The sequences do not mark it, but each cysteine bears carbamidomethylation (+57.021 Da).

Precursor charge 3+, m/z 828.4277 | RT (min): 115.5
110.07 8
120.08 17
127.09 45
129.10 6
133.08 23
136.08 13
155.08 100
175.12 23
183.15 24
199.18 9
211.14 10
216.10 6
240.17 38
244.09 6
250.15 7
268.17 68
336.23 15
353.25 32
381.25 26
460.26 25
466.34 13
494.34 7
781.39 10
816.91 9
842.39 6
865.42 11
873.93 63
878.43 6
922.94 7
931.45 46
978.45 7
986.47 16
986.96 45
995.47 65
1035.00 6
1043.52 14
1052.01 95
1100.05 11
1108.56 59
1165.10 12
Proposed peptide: GPILLQDNAFIEELAHFDRER
Estimated probability: 0.99
Modified residues: none | Explained intensity: 90% | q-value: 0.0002 | Protein match: Catalase core domain-containing protein (GEV33_012579, A0A8J6H8U8)
Fragment matches:
110.07 8 immonium H
120.08 17 immonium F
127.09 45 a2+
129.10 6 n/a
133.08 23 n/a
136.08 13 n/a
155.08 100 b2+
175.12 23 y1+
183.15 24 int(PI-CO)
199.18 9 n/a
211.14 10 int(PI)
216.10 6 int(QD-CO)
240.17 38 a3+
244.09 6 int(QD)
250.15 7 b3-H2O+
268.17 68 b3+
336.23 15 n/a
353.25 32 a4+
381.25 26 b4+
460.26 25 y3+
466.34 13 a5+
494.34 7 b5+
781.39 10 y12++
816.91 9 y13++
842.39 6 y6-NH3+
865.42 11 y14-NH3++
873.93 63 y14++
878.43 6 n/a
922.94 7 y15-NH3++
931.45 46 y15++
978.45 7 n/a
986.47 16 y16-H2O++
986.96 45 y16-NH3++
995.47 65 y16++
1035.00 6 n/a
1043.52 14 n/a
1052.01 95 y17++
1100.05 11 y18-NH3++
1108.56 59 y18++
1165.10 12 y19++

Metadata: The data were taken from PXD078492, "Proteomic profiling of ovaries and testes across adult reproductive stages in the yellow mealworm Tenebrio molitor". The sample comes from Tenebrio molitor. Experimental condition: material: ovary; time: 1 days post-eclosion. Peptides were produced with trypsin as the protease. Acquisition details: instrument Q Exactive HF, fragmentation HCD.